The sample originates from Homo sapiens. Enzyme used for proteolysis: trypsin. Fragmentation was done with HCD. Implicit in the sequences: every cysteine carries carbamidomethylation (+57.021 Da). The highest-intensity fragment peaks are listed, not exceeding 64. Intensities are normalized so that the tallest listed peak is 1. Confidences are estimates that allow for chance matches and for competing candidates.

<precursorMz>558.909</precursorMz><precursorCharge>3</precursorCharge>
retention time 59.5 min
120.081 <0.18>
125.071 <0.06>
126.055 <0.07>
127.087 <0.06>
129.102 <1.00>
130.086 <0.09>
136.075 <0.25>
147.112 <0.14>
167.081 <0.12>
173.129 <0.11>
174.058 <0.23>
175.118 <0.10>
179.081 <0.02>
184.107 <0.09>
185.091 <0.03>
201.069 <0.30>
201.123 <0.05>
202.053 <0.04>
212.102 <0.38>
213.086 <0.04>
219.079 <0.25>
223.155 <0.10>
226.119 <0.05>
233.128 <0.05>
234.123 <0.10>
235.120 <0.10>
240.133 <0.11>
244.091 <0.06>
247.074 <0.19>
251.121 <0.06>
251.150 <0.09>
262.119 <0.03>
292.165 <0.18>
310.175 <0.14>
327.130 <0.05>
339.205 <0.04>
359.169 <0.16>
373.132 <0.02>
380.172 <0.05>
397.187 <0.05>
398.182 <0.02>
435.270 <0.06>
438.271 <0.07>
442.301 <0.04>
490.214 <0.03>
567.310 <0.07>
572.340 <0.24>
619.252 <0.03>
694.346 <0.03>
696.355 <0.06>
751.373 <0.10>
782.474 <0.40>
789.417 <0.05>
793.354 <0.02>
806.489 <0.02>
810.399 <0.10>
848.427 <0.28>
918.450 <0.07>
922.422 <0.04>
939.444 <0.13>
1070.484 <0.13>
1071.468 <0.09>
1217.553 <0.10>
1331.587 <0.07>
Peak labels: 147.112 = y1 +K | 310.175 = y2 +Y | 438.271 = y3 +K | 567.310 = y4 +E | 696.355 = y5 +E | 810.399 = y6 +N | 939.444 = y7 +E | 1070.484 = y8 +M | 1217.553 = y9 +F | 1331.587 = y10 +N | 247.074 = b2 +MD | 129.102 = y1-H2O | 130.086 = y1-NH3 | 292.165 = y2-H2O | 397.187 = y6-NH3 2+ | 922.422 = y7-NH3 | 219.079 = a2 | 327.130 = internal DPN | 359.169 = internal PNF | 373.132 = internal ENE | 490.214 = internal PNFM | 619.252 = internal PNFME | 120.081 = immonium F | 136.075 = immonium Y
Candidate sequences:
* MDPNFMENEEKYK: 99%
Mods: none
Elemental formula: C72H107N17O25S2
Share of listed intensity explained: 47%
Bonds covered: 11 of 12
Source protein: Pre-mRNA-splicing factor CWC22 homolog (CWC22, Q9HCG8)
Residues: 387-399
Protein's organism: Homo sapiens
Stretches of unproven order: M1-D2
Probable co-eluting peptide: YPHLGQKPGGSDFLR [z=3] - 175.118 = y1 | 398.182 = b3 | 435.270 = y3 | 694.346 = y6 | 751.373 = y7 | 848.427 = y8